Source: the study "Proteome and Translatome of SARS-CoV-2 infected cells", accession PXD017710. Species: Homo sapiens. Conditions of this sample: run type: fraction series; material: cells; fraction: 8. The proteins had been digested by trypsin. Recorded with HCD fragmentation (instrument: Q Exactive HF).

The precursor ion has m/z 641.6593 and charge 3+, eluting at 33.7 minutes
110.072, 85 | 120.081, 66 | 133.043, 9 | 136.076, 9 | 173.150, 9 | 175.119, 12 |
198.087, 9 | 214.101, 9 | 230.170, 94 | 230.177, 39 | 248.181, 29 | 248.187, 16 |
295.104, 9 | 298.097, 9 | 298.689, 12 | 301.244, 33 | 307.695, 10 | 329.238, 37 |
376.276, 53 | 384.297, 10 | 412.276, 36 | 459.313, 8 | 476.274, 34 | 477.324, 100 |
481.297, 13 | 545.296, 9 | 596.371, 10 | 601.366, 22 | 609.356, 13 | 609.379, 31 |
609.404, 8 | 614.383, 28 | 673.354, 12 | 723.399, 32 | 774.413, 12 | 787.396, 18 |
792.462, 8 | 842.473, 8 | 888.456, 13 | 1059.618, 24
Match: (+229.16)-VM(+15.99)S(-18.01)QNFTNC(+57.02)HTK(+229.16) - 0.90
Chemical formula: C76[13C]8H133N21[15N]2O24S2
Precursor error: +0.9 ppm
Matched intensity: 76%
Bonds covered: 10 of 11
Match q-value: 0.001
Neutral mass: 1921.956 Da
Order taken from the database: F6-T7
Peaks accounted for:
110.072, 85 = immonium H | 120.081, 66 = immonium F | 133.043, 9 = immonium C(cam) | 136.076, 9 = n/a | 173.150, 9 = n/a | 175.119, 12 = n/a |
198.087, 9 = int(S(-18.01)Q) | 214.101, 9 = n/a | 230.170, 94 = cleaved tag | 230.177, 39 = n/a | 248.181, 29 = n/a | 248.187, 16 = n/a |
295.104, 9 = n/a | 298.097, 9 = int(C(+57.02)H) | 298.689, 12 = y(3)-18^2 | 301.244, 33 = a(1) | 307.695, 10 = y(3)^2 | 329.238, 37 = b(1) |
376.276, 53 = y(1) | 384.297, 10 = n/a | 412.276, 36 = b(2)-64 | 459.313, 8 = y(2)-18 | 476.274, 34 = b(2) | 477.324, 100 = y(2) |
481.297, 13 = b(3)-64 | 545.296, 9 = b(3) | 596.371, 10 = y(3)-18 | 601.366, 22 = n/a | 609.356, 13 = b(4)-64 | 609.379, 31 = n/a |
609.404, 8 = n/a | 614.383, 28 = y(3) | 673.354, 12 = b(4) | 723.399, 32 = b(5)-64 | 774.413, 12 = y(4) | 787.396, 18 = b(5) |
792.462, 8 = n/a | 842.473, 8 = n/a | 888.456, 13 = y(5) | 1059.618, 24 = n/a